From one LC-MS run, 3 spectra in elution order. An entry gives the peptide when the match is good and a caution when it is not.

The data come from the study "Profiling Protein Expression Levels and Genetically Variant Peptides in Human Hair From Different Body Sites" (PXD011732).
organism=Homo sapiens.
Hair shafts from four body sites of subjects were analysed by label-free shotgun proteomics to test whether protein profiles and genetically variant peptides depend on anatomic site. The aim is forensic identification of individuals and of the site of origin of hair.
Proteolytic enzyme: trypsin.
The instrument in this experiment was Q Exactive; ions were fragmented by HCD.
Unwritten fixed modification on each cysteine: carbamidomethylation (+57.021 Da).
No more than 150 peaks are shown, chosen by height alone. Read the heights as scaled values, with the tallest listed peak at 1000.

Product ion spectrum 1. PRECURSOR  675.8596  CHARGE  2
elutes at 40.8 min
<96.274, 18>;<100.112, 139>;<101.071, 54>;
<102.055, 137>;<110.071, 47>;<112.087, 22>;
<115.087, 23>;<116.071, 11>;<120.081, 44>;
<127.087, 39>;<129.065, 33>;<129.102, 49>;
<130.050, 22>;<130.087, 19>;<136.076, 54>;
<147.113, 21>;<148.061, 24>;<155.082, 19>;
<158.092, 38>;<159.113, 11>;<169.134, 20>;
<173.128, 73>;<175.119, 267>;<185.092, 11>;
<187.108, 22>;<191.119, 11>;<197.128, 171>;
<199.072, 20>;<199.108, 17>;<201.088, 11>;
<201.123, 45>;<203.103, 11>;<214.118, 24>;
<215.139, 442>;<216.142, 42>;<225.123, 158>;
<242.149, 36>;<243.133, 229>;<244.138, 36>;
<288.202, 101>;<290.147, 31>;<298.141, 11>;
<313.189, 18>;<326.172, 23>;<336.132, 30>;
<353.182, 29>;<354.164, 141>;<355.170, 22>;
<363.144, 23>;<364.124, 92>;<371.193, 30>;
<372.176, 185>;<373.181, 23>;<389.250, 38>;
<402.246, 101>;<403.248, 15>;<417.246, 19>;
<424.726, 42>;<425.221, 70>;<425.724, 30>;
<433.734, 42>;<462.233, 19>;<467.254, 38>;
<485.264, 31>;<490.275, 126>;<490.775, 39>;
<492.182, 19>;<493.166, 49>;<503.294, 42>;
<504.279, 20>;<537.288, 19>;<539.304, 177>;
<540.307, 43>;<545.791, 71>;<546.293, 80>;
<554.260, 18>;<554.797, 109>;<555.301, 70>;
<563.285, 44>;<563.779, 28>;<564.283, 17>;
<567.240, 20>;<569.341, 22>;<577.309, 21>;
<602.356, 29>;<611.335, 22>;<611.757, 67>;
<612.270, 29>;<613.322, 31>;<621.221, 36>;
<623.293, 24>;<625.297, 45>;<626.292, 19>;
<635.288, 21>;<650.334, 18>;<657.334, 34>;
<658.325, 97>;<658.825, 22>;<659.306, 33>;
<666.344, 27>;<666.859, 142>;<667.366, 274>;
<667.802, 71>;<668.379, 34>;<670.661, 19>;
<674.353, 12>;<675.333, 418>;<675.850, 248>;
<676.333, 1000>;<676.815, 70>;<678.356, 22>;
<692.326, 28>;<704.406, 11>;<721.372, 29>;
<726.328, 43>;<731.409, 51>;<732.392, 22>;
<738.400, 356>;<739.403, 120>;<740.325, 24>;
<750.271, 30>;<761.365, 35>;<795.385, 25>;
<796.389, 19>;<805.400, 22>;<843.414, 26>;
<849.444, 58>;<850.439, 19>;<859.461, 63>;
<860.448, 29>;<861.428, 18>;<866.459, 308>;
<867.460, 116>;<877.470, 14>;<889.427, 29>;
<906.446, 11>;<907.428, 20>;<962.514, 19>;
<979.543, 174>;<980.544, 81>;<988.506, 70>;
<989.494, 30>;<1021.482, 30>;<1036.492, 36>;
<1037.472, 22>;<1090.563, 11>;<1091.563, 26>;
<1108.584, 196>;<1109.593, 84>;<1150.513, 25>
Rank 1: EIELQAQHNLR - confident
Calculated mass: 1349.7052 Da
Backbone bonds with an ion: 10 of 10
Peptide ends: one end was not made by the enzyme
Peak labels: 215.139 a2; 738.400 y6; 866.459 y7; 667.366 y5; 175.119 y1; 243.133 b2; 1108.584 y9; 372.176 b3; 539.304 y4; 979.543 y8; 225.123 b2-18; 666.859 prec-18(2+); 354.164 b3-18; 102.055 a1; 490.275 y8(2+); 739.403 y6 13C; 867.460 y7 13C; 554.797 y9(2+); 288.202 y2; 402.246 y3; 1109.593 y9 13C; 980.544 y8 13C; 546.293 y9-18(2+) 13C; 545.791 y9-18(2+); 555.301 y9(2+) 13C; 425.221 y7-17(2+); 101.071 immonium Q; 110.071 immonium H; 540.307 y4 13C; 433.734 y7(2+); 216.142 a2 13C; 490.775 y8(2+) 13C; 158.092 y1-17; 467.254 b4-18; 244.138 b2 13C; 242.149 LQ internal; 613.322 b5; 485.264 b4; 371.193 ELQ internal; 425.724 y7-17(2+) 13C; 721.372 y6-17; 353.182 ELQ-18 internal; 666.344 b6-18; 1091.563 y9-17; 795.385 b7-17; 373.181 b3 13C; 112.087 immonium R-17; 611.335 y10(2+); 355.170 b3-18 13C; 796.389 b7-17 13C; 962.514 y8-17; 313.189 LQA internal; 650.334 y5-17; 403.248 y3 13C

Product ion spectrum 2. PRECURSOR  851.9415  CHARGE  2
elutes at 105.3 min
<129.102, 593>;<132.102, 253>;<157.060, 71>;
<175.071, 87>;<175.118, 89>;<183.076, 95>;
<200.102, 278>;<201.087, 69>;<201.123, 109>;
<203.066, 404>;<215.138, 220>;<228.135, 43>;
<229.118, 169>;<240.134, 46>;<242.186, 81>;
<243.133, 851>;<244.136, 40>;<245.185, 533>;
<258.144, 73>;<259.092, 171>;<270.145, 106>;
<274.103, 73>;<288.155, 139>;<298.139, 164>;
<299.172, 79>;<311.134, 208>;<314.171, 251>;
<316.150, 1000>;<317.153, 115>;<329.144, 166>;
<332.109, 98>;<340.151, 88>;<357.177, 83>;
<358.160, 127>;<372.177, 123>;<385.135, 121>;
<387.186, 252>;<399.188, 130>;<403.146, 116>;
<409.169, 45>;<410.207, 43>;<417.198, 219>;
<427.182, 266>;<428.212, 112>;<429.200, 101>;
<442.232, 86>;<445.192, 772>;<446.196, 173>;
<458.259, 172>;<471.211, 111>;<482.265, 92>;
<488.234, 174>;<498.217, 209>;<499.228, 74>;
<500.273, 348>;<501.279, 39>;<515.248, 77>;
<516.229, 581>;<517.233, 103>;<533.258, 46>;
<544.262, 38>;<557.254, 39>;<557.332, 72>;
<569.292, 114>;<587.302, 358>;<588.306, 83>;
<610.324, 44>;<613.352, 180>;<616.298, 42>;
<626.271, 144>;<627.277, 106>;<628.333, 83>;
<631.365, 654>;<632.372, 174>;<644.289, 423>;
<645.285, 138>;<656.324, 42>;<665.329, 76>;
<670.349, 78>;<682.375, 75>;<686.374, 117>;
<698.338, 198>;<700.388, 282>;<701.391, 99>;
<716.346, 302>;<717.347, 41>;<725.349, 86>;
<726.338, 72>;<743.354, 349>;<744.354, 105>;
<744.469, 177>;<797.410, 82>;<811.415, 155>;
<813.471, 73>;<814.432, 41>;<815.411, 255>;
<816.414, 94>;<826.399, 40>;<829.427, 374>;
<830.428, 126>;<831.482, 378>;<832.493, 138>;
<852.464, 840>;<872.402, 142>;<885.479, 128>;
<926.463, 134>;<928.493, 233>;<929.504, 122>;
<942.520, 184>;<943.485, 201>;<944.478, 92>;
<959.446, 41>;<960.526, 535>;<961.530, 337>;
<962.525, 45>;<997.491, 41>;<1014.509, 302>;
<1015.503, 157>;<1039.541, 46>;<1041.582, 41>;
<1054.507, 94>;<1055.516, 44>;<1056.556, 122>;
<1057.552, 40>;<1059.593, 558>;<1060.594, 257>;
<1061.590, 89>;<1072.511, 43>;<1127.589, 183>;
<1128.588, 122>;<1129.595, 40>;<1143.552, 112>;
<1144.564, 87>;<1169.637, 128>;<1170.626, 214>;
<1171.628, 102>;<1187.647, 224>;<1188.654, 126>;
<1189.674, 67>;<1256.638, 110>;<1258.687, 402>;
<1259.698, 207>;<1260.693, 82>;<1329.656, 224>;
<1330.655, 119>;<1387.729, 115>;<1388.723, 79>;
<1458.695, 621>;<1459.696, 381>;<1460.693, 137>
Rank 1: SDLEAQVESLKEELL - possible / SDLEAQVESLKEELI - possible
Peak labels (first sequence): 316.150 b3; 243.133 LE internal; 445.192 b4; 631.365 y5; 1458.695 b13; 516.229 b5; 1059.593 y9; 960.526 y8; 245.185 y2; 644.289 b6; 203.066 b2; 1258.687 y11; 1459.696 b13 13C; 831.482 y7; 743.354 b7; 500.273 LKEE internal; 961.530 y8 13C; 200.102 AQ internal; 427.182 b4-18; 1060.594 y9 13C; 132.102 y1; 387.186 KEE internal; 314.171 LEA internal; 1187.647 y10; 1329.656 b12; 215.138 LE-28 internal; 417.198 a4; 1170.626 y10-17; 498.217 b5-18; 311.134 EAQ-18 internal; 1259.698 y11 13C; 942.520 y8-18; 613.352 y5-18; 488.234 a5; 632.372 y5 13C; 446.196 b4 13C; 458.259 ESLK internal; 259.092 EE internal; 229.118 DL internal; 329.144 EAQ internal; 298.139 b3-18; 626.271 b6-18; 872.402 b8; 288.155 a3; 832.493 y7 13C; 1460.693 b13 13C2; 1169.637 y10-18; 358.160 DLE internal; 1188.654 y10 13C; 372.177 EEL internal; 1330.655 b12 13C; 1387.729 y12; 317.153 b3 13C; 428.212 EAQV internal; 201.123 SL internal; 627.277 b6-18 13C; 744.354 b7 13C; 517.233 b5 13C; 1171.628 y10-17 13C; 429.200 DLEA internal; 183.076 EA-18 internal; 1054.507 b10-18; 1061.590 y9 13C2; 340.151 DLE-18 internal; 175.071 a2; 442.232 LEAQ internal; 725.349 b7-18; 357.177 QVE internal; 1260.693 y11 13C2; 242.186 LK internal; 1388.723 y12 13C; 299.172 AQV internal; 665.329 b12(2+); 813.471 y7-18; 258.144 KE internal; 201.087 EA internal; 240.134 KE-18 internal; 1055.516 b10-18 13C; 228.135 QV internal; 1072.511 b10; 656.324 b12-18(2+); 1041.582 y9-18; 244.136 LE internal 13C; 501.279 LKEE internal 13C

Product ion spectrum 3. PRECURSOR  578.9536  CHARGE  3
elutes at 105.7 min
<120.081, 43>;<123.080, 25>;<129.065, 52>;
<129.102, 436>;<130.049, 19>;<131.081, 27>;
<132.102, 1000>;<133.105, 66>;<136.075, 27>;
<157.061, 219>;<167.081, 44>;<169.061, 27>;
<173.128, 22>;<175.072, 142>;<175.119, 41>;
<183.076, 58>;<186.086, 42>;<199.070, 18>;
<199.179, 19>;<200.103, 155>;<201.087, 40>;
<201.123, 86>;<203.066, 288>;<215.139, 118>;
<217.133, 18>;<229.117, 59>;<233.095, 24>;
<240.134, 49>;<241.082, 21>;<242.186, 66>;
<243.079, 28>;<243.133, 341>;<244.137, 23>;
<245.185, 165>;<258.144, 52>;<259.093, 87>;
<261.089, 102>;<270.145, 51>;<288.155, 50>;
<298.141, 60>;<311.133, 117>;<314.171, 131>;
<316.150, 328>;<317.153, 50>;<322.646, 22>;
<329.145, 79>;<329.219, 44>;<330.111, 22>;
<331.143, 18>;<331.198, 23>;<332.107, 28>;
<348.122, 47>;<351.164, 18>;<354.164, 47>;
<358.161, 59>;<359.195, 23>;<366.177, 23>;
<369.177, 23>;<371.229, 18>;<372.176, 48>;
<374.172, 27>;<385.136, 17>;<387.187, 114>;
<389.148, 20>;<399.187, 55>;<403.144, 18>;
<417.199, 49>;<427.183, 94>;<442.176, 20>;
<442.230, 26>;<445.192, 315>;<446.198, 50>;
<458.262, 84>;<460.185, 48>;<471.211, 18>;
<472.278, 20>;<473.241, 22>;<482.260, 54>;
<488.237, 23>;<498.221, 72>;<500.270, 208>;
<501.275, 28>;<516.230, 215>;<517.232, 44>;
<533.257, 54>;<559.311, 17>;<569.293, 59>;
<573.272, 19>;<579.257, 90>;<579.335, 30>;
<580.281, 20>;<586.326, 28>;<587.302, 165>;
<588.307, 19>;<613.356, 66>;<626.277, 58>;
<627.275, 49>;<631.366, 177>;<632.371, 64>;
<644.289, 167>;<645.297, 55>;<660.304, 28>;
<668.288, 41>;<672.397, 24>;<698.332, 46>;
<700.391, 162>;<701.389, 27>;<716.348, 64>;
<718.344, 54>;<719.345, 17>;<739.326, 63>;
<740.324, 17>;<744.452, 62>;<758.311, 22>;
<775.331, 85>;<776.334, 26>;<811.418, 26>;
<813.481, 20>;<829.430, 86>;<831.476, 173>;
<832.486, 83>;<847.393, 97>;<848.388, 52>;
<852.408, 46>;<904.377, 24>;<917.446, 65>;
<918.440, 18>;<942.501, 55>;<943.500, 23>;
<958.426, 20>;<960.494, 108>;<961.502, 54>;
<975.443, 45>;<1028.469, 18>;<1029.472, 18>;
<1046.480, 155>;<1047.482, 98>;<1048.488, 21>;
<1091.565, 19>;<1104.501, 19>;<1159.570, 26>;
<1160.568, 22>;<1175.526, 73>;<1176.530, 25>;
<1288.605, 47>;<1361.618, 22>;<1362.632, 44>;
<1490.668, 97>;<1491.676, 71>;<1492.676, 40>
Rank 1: SDLEAQMESLKEELL - confident
Calculated mass: 1733.8393 Da
Backbone bonds with an ion: 12 of 14
Peptide ends: one end was not made by the enzyme
Peak labels: 132.102 y1; 243.133 LE internal; 316.150 b3; 445.192 b4; 203.066 b2; 516.230 b5; 500.270 LKEE internal; 631.366 y5; 831.476 y7; 644.289 b6; 245.185 y2; 200.103 AQ internal; 175.072 a2; 314.171 LEA internal; 215.139 LE-28 internal; 311.133 EAQ-18 internal; 387.187 KEE internal; 261.089 ME internal; 1490.668 b13; 427.183 b4-18; 259.093 EE internal; 201.123 SL internal; 775.331 b7; 458.262 ESLK internal; 832.486 y7 13C; 329.145 EAQ internal; 498.221 b5-18; 1491.676 b13 13C; 613.356 y5-18; 133.105 y1 13C; 242.186 LK internal; 632.371 y5 13C; 744.452 y6; 298.141 b3-18; 229.117 DL internal; 358.161 DLE internal; 183.076 EA-18 internal; 626.277 b6-18; 645.297 b6 13C; 258.144 KE internal; 317.153 b3 13C; 446.198 b4 13C; 288.155 a3; 240.134 KE-18 internal; 417.199 a4; 627.275 b6-18 13C; 372.176 EEL internal; 460.185 EAQM internal; 348.122 MES internal; 354.164 EEL-18 internal; 517.232 b5 13C; 329.219 SLK internal; 1492.676 b13 13C2; 201.087 EA internal; 501.275 LKEE internal 13C; 243.079 ME-18 internal; 776.334 b7 13C; 442.230 LEAQ internal; 904.377 b8; 233.095 ME-28 internal; 488.237 a5; 244.137 LE internal 13C; 369.177 KEE-18 internal; 1361.618 b12; 173.128 SL-28 internal; 330.111 MES-18 internal; 758.311 b7-17; 241.082 EE-18 internal; 813.481 y7-18; 389.148 QME internal; 1091.565 y9; 573.272 prec-17(3+); 331.143 AQM internal; 371.229 LKE internal